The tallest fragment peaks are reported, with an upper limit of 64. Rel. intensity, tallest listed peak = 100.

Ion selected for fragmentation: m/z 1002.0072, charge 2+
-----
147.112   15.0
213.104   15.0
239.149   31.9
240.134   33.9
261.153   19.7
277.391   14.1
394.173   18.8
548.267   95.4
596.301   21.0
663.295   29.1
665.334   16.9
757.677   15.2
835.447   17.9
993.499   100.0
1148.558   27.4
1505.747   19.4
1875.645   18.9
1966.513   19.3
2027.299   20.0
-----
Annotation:
147.112  y1+ +K
261.153  y2+ +N
548.267  y5+ +GTE
663.295  y6+ +D
1148.558  y10+
239.149  b2-H2O+
240.134  b2-NH3+
596.301  b5-H2O+
993.499  prec-NH3++
Proposed peptides: {"QKELDQLMLQLDGTENK": "high"}
Mods: none
Molecular formula: C84H143N23O31S
Calculated mass: 2002.0041 Da
Explained intensity: 68%
Source protein: Enolase (TRIADDRAFT_37880, B3RZY5)
Precursor neutral mass: 2002.000 Da
Order not fixed by the main ion series: Q1-L7, M8-L11, G13-E15

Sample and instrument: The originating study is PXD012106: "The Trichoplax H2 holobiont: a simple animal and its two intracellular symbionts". This one is from Trichoplax sp. H2. Digestion enzyme: trypsin. MS2 spectra: HCD, acquired on Q Exactive.